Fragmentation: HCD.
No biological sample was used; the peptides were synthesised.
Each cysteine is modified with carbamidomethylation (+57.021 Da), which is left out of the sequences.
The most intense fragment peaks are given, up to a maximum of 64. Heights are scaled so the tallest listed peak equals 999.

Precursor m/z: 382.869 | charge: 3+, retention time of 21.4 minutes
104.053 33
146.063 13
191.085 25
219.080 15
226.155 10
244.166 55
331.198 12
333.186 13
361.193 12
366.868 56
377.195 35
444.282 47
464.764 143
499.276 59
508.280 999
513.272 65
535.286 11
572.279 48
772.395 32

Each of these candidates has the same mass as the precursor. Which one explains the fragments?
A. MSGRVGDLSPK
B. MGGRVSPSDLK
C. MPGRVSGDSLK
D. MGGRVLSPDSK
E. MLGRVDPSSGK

Chosen: A (MSGRVGDLSPK).

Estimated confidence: 0.99
Fragment assignments: 104.05 is M immonium, 191.09 is a2, 219.08 is b2, 226.16 is y2-18, 244.17 is y2, 331.20 is y3, 377.20 is precursor-17^3, 444.28 is y4, 464.76 is y9^2, 499.28 is y10-18^2, 508.28 is y10^2